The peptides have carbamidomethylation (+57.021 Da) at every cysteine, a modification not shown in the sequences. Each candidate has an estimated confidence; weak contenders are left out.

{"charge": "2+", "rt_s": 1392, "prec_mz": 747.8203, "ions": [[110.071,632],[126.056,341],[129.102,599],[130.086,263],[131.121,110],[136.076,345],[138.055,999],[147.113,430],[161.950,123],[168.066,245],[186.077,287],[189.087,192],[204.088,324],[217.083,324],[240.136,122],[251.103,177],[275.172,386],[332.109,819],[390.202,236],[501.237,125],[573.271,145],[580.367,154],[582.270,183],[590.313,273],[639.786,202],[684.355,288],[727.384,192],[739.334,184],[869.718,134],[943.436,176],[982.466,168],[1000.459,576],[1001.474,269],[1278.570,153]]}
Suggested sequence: TDDYGSEHTVDGAK 0.99
Monoisotopic mass: 1493.6270 Da; Precursor mass error: -0.7 ppm; Cleavages seen: 9 of 13
Annotated peaks: 332.109 -> b3+, 110.071 -> immonium H, 129.102 -> y1-H2O+, 1000.459 -> y10+, 147.113 -> y1+, 275.172 -> y3+, 136.076 -> immonium Y, 217.083 -> b2+, 590.313 -> y6+, 130.086 -> y1-NH3+, 390.202 -> y4+, 639.786 -> y12++, 189.087 -> a2+, 727.384 -> y7+, 582.270 -> y11++, 943.436 -> y9+, 982.466 -> y10-H2O+, 1278.570 -> y12+, 573.271 -> y11-H2O++

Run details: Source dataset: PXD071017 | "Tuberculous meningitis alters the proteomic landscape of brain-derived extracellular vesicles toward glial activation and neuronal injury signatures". The biological source of the sample is Oryctolagus cuniculus. Experimental condition: material: brain-derived extracellular vesicles. The proteins underwent trypsin digestion. Recorded on Orbitrap Exploris 240.